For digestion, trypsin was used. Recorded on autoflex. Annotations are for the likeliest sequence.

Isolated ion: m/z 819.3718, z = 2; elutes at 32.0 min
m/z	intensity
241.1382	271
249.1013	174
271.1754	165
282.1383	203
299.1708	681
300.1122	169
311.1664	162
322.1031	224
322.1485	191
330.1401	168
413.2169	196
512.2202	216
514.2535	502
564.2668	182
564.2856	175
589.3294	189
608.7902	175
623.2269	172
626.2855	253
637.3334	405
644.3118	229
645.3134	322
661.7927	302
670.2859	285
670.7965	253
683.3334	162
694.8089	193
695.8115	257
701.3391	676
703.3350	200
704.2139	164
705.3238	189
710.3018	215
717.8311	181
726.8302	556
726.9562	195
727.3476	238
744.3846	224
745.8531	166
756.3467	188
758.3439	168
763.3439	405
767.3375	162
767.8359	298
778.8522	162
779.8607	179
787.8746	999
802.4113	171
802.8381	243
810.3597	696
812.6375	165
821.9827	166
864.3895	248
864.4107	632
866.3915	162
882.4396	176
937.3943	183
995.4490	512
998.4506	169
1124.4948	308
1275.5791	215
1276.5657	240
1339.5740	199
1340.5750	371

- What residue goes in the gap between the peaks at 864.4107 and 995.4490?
  Delta = 131.0383; match: methionine (M) (residue mass 131.0405).

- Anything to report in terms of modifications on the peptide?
  Yes, list oxidation on M12.

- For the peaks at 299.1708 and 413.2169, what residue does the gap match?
  Gap of 114.0461 observed, consistent with residue mass 114.0429 for asparagine (N).

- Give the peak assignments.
  precursor-H2O^2+ (810.3597), b3 (299.1708), y5 (701.3391), y6 (864.4107), y11^2+ (726.8302), y7 (995.4490), b5 (514.2535), y8 (1124.4948), y10^2+ (670.2859), b6-NH3 (626.2855), y10-CH4SO (1275.5791), y10 (1339.5740), b4 (413.2169), y2 (322.1485), b7-H2O (756.3467), b8 (937.3943), y11-H2O^2+ (717.8311), y4 (564.2856), a3 (271.1754), y5-H2O (683.3334)

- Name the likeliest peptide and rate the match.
  NAINTEMYHEIM(ox)R
Match confidence: 99%

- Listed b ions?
  b3, b4, b5 and b8.

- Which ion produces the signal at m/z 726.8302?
  The m/z 726.8302 peak is y11^2+, meaning the last 11 residues (INTEMYHEIMR), charge 2+.